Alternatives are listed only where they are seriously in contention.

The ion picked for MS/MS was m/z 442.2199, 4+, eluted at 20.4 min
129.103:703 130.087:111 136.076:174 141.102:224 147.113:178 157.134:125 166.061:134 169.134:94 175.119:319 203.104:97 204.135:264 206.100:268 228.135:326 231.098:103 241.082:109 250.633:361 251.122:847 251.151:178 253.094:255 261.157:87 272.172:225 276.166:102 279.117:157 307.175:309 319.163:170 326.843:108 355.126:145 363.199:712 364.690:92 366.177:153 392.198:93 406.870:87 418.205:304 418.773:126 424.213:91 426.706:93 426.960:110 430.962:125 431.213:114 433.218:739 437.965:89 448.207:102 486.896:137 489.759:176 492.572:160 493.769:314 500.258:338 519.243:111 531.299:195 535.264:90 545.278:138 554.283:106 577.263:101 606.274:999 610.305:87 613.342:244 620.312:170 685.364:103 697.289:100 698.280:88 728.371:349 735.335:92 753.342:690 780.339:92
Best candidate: (+57.02)-SKEEQELHDIHSTR
Estimated confidence: fair
Fragment matches:
175.119 y1
250.633 y4^2+
276.166 y2
307.175 y5^2+
326.843 y8^3+
363.199 y3
364.690 y6^2+
366.177 internal LHD
424.213 y7-H2O^2+
433.218 y7^2+
437.965 p-NH3^4+
489.759 y8^2+
500.258 y4
545.278 y9-H2O^2+
554.283 y9^2+
577.263 b9^2+
613.342 y5
728.371 y6

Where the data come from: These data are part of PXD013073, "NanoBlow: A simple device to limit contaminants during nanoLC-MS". Species: Mus musculus. Experimental condition: material: brain tryptic digest; dose: 100 ng peptide injected. For digestion, trypsin was used. The mass spectrometer used was Q Exactive, with HCD as the fragmentation method.